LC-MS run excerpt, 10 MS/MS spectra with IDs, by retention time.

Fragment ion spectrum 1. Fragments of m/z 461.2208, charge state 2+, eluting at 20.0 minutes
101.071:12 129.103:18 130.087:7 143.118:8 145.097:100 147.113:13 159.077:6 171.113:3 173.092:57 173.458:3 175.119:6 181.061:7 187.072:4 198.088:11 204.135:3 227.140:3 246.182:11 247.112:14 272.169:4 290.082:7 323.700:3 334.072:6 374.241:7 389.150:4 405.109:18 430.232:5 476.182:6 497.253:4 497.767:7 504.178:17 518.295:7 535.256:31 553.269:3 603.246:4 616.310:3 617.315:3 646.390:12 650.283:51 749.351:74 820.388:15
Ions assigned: 129.103 -> y1-H2O, 130.087 -> y1-NH3, 143.118 -> int(AV-CO), 145.097 -> a2, 147.113 -> y1, 171.113 -> int(AV), 173.092 -> b2, 246.182 -> y2, 290.082 -> int(C[+58.0055]GA), 334.072 -> int(DC[+58.0055]G), 374.241 -> y4, 389.150 -> int(C[+58.0055]GAV), 405.109 -> int(DC[+58.0055]GA), 535.256 -> y5, 650.283 -> y6, 749.351 -> y7, 820.388 -> y8
Plausible peptides: {"TAVDC[+58.0055]GAVK": 0.90}
Observed mass: 920.427 Da

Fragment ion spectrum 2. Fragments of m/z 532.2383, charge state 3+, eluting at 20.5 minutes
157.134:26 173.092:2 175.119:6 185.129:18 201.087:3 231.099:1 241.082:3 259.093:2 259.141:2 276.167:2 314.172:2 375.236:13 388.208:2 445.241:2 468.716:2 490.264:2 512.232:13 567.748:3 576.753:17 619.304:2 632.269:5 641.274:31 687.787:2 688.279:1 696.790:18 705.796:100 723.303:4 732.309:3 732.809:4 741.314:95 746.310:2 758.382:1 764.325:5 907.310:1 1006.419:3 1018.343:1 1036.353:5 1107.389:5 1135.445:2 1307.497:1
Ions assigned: 157.134 -> a2, 173.092 -> int(AE-CO), 175.119 -> y1, 185.129 -> b2, 201.087 -> int(AE), 231.099 -> int(EE-CO), 241.082 -> int(EE-H2O), 259.093 -> int(EE), 259.141 -> y2-NH3, 276.167 -> y2, 314.172 -> b3, 375.236 -> y3, 388.208 -> y6++, 468.716 -> y7++, 490.264 -> y4, 512.232 -> y8++, 567.748 -> y9-H2O++, 576.753 -> y9++, 619.304 -> y5, 632.269 -> y10-H2O++, 641.274 -> y10++, 696.790 -> y11-H2O++, 705.796 -> y11++, 732.309 -> y12-H2O++, 732.809 -> y12-H2O++ 13C, 741.314 -> y12++, 758.382 -> y6-NH3
Plausible peptides: {"LAEEESC[+58.0055]REDVTR": 0.90}
Observed mass: 1593.693 Da

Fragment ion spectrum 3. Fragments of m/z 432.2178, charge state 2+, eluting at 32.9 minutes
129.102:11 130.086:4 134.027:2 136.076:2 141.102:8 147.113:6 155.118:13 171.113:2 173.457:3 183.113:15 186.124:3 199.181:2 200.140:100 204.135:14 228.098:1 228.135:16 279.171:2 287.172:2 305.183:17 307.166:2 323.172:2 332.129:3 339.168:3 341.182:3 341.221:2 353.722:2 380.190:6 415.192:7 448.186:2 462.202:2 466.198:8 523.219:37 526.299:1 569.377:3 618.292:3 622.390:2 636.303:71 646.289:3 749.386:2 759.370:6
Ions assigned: 129.102 -> y1-H2O, 130.086 -> y1-NH3, 147.113 -> y1, 171.113 -> int(LG), 186.124 -> y2-H2O, 200.140 -> a2, 204.135 -> y2, 228.135 -> b2, 287.172 -> y3-H2O, 305.183 -> y3, 332.129 -> int(LGC[+58.0055]), 341.221 -> b3, 448.186 -> y4-H2O, 466.198 -> y4, 523.219 -> y5, 618.292 -> y6-H2O, 636.303 -> y6, 749.386 -> y7
Plausible peptides: {"NILGC[+58.0055]TGK": 0.90}
Observed mass: 862.421 Da

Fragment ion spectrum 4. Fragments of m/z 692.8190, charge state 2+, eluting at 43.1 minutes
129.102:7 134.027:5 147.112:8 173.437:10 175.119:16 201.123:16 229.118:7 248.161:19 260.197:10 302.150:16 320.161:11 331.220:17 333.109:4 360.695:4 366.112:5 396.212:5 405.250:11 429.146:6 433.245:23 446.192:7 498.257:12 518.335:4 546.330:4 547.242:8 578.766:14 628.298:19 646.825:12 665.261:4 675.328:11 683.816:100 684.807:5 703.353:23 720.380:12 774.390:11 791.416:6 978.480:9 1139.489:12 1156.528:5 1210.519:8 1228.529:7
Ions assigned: 175.119 -> y1, 201.123 -> a2, 229.118 -> b2, 331.220 -> y2, 360.695 -> y5++, 366.112 -> int(C[+58.0055]GF), 396.212 -> y6++, 429.146 -> b4-H2O, 498.257 -> y8++, 578.766 -> y9++, 628.298 -> y10++, 665.261 -> b6, 683.816 -> prec-H2O++, 703.353 -> y5-NH3, 720.380 -> y5, 774.390 -> y6-NH3, 791.416 -> y6, 978.480 -> y8-NH3, 1139.489 -> y9-NH3, 1156.528 -> y9, 1210.519 -> b10
Plausible peptides: {"EVC[+58.0055]GFAPYERR": 0.90}
Observed mass: 1383.623 Da

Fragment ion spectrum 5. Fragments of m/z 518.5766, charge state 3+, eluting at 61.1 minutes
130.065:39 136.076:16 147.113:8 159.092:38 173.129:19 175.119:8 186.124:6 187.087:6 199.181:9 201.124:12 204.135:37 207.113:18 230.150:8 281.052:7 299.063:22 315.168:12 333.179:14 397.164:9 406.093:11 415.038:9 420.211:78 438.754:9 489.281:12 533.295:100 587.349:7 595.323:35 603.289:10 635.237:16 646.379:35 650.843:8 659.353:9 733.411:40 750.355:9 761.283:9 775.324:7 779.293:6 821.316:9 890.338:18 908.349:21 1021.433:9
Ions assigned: 147.113 -> y1, 159.092 -> Imm-W, 173.129 -> int(SI-CO), 186.124 -> y2-H2O, 201.124 -> int(SI), 204.135 -> y2, 230.150 -> b2, 315.168 -> y3-H2O, 333.179 -> y3, 406.093 -> int(C[+58.0055]DE), 420.211 -> y4, 533.295 -> y5, 635.237 -> b5, 646.379 -> y6, 733.411 -> y7, 821.316 -> b6, 890.338 -> b7-H2O, 908.349 -> b7, 1021.433 -> b8
Plausible peptides: {"TKC[+58.0055]DEWSIISEGK": 0.90}
Observed mass: 1552.708 Da

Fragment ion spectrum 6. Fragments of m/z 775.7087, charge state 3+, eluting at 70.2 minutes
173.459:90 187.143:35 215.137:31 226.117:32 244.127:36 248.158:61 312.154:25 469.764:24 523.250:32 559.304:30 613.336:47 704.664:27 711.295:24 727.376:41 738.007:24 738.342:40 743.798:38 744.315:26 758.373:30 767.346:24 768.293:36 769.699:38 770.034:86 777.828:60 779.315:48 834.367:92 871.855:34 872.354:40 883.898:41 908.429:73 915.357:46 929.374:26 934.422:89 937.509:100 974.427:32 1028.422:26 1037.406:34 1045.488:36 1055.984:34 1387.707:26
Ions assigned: 187.143 -> a2, 215.137 -> b2, 244.127 -> int(DK), 248.158 -> y2, 312.154 -> b3-H2O, 523.250 -> y9++, 559.304 -> b5, 738.007 -> y20+++, 738.342 -> y20+++ 13C, 769.699 -> prec-H2O+++, 770.034 -> prec-NH3+++, 777.828 -> y14++, 834.367 -> y15++, 883.898 -> y16++, 908.429 -> y8, 934.422 -> y17++, 974.427 -> b18-NH3++, 1045.488 -> y9, 1055.984 -> y19++
Plausible peptides: {"LTDKTVIGC[+58.0055]SGFHGDC[+58.0055]LTLTK": 0.90}
Observed mass: 2324.104 Da

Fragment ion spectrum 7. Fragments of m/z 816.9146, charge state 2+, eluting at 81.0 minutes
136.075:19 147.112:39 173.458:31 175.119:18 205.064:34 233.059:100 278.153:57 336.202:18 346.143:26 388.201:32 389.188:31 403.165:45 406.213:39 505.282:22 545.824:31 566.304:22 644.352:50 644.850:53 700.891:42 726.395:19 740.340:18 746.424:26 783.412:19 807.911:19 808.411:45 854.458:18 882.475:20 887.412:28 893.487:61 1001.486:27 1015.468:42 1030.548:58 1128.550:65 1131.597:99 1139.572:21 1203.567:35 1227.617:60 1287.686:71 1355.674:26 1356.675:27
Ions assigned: 147.112 -> y1, 205.064 -> a2, 233.059 -> b2, 278.153 -> y2, 346.143 -> b3, 388.201 -> y3-H2O, 389.188 -> y3-NH3, 403.165 -> b4, 406.213 -> y3, 505.282 -> y4, 566.304 -> y9++, 644.352 -> y11++, 644.850 -> y11++ 13C, 700.891 -> y12++, 740.340 -> b7, 746.424 -> y6, 807.911 -> prec-H2O++, 808.411 -> prec-NH3++, 887.412 -> b8, 893.487 -> y7, 1015.468 -> b9, 1030.548 -> y8, 1128.550 -> b10, 1131.597 -> y9, 1227.617 -> b11, 1287.686 -> y11, 1355.674 -> b12, 1356.675 -> b12 13C
Plausible peptides: {"C[+58.0055]AIGVTHFQLVQMK": 0.90}
Observed mass: 1631.815 Da

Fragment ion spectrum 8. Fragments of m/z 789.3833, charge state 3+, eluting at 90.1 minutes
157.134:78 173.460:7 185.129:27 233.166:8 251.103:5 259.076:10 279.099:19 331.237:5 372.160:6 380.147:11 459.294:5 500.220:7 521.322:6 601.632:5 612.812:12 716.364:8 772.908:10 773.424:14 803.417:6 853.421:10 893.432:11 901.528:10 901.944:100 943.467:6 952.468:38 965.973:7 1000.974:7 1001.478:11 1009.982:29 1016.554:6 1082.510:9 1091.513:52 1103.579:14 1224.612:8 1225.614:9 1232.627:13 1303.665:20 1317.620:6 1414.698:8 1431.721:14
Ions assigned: 157.134 -> a2, 185.129 -> b2, 251.103 -> int(YD-CO), 259.076 -> int(PC[+58.0055]), 279.099 -> int(YD), 331.237 -> y3, 372.160 -> int(PC[+58.0055]I), 380.147 -> int(YDT), 459.294 -> y4, 500.220 -> int(PC[+58.0055]IQ), 716.364 -> y12++, 772.908 -> y13++, 773.424 -> y6, 853.421 -> y14++, 893.432 -> y15-NH3++, 901.528 -> y7, 901.944 -> y15++, 943.467 -> y16-H2O++, 952.468 -> y16++, 1000.974 -> y17-H2O++, 1001.478 -> y17-NH3++, 1009.982 -> y17++, 1016.554 -> y8, 1082.510 -> y18-H2O++, 1091.513 -> y18++, 1103.579 -> y9, 1232.627 -> y10, 1303.665 -> y11, 1414.698 -> y12-NH3, 1431.721 -> y12
Plausible peptides: {"AIYDTPC[+58.0055]IQAESDKWQQALK": 0.90}
Observed mass: 2365.128 Da

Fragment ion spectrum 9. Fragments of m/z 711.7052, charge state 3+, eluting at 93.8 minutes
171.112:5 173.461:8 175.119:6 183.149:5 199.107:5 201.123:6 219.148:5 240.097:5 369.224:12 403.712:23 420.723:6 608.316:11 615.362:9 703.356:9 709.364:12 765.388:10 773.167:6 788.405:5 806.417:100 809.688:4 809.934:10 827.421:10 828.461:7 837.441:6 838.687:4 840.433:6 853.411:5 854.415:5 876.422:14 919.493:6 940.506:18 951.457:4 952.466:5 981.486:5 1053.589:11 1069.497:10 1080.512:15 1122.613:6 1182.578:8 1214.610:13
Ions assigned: 171.112 -> int(PT-CO), 175.119 -> y1, 199.107 -> int(PT), 403.712 -> y7++, 608.316 -> y5, 709.364 -> y6, 788.405 -> y7-H2O, 806.417 -> y7, 827.421 -> b7, 919.493 -> y8, 940.506 -> b8, 1053.589 -> b9, 1080.512 -> y9, 1214.610 -> b10
Plausible peptides: {"VKQENLDLIC[+58.0055]IPTSFQAR": 0.90}
Observed mass: 2132.094 Da

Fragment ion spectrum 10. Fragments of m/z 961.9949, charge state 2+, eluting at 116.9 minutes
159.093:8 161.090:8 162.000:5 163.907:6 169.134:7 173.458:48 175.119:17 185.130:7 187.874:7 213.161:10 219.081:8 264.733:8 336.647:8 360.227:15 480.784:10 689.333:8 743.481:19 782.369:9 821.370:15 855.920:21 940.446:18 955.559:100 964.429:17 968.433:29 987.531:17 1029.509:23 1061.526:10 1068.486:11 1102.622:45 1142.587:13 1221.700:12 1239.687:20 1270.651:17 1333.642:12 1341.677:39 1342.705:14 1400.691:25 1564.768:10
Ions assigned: 175.119 -> y1, 213.161 -> b2, 360.227 -> b3, 743.481 -> y6, 782.369 -> y12++, 821.370 -> b6, 855.920 -> y13++, 940.446 -> a7, 955.559 -> y8, 968.433 -> b7, 1102.622 -> y9, 1239.687 -> y10, 1400.691 -> y11
Plausible peptides: {"VLFYC[+58.0055]HFPDLLLTQR": 0.90}
Observed mass: 1921.975 Da
Probably mixed in: LLQQVAQIYQSIEFSR (2+, m/z 962.02): 1029.509 -> y8, 1142.587 -> y9, 1270.651 -> y10, 1341.677 -> y11

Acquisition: Source species: Mus musculus. Experimental condition: material: placental extracellular vesicles; time: embryonic day 10.5; extract: size exclusion chromatography EVs, gel band. The digestion used trypsin. MS/MS acquired on Orbitrap Fusion.